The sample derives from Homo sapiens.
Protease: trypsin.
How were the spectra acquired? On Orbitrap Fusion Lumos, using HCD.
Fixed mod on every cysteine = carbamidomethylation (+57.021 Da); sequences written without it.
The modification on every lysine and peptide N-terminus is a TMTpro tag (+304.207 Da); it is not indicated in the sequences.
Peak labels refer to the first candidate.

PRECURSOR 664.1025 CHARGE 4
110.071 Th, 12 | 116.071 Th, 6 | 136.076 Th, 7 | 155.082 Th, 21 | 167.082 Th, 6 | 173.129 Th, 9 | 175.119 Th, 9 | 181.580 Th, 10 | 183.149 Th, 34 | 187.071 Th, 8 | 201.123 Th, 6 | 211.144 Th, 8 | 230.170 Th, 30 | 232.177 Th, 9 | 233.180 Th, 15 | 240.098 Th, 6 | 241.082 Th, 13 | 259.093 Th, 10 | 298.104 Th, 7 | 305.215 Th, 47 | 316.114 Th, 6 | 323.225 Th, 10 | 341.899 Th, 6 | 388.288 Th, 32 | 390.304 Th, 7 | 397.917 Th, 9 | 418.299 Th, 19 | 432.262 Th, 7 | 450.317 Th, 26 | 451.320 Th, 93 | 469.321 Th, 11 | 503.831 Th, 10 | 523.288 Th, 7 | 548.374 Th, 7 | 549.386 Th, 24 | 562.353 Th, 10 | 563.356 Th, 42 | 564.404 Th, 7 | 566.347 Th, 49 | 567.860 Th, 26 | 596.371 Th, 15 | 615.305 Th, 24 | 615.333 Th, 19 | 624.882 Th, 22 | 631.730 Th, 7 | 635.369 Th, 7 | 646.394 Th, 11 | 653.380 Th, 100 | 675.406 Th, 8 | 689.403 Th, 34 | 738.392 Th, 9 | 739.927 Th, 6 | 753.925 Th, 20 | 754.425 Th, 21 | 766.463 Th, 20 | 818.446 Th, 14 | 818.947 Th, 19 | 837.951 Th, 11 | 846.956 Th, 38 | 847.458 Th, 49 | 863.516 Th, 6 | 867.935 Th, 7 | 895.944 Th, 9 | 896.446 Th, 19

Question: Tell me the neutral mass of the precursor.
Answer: 2652.381 Da, i.e. (m/z − 1.00728) × 4.

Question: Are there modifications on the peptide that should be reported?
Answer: Yes. Modification entry: phosphorylation on S4.

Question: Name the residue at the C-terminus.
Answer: K (lysine).

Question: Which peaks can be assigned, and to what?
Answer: 451.32 -> y1, 566.35 -> y2, 653.38 -> y3, 766.46 -> y4, 863.52 -> y5, 432.26 -> y5^2+, 418.30 -> b1, 469.32 -> b3^2+, 738.39 -> b8^2+, 895.94 -> b11^2+, 635.37 -> y3-H2O, 503.83 -> b4-H3PO4^2+, 567.86 -> b5-H3PO4^2+, 596.37 -> b6-H3PO4^2+, 624.88 -> b7-H3PO4^2+, 689.40 -> b8-H3PO4^2+, 753.93 -> b9-H3PO4^2+, 818.45 -> b10-H3PO4^2+, 846.96 -> b11-H3PO4^2+, 390.30 -> a1, 155.08 -> internal-GP, 173.13 -> internal-LS-CO, 183.15 -> internal-PL-CO, 187.07 -> internal-GE, 201.12 -> internal-LS, 211.14 -> internal-PL, 241.08 -> internal-EE-H2O, 259.09 -> internal-EE, 298.10 -> internal-GEE-H2O, 316.11 -> internal-GEE, 305.22 -> intact tag, 754.43 -> b9-H3PO4^2+ isotope, 818.95 -> b10-H3PO4^2+ isotope, 847.46 -> b11-H3PO4^2+ isotope, 896.45 -> b11^2+ isotope

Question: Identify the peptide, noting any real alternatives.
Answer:
- LSKS(+79.97)QGGEEEGPLSDK, probability 90%
- LS(+79.97)KSQGGEEEGPLSDK, probability 10%
Positional isomers that this scan does not fully resolve.

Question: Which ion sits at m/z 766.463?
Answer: Assignment for m/z 766.463: y4, i.e. the last 4 residues (LSDK), charge 1+.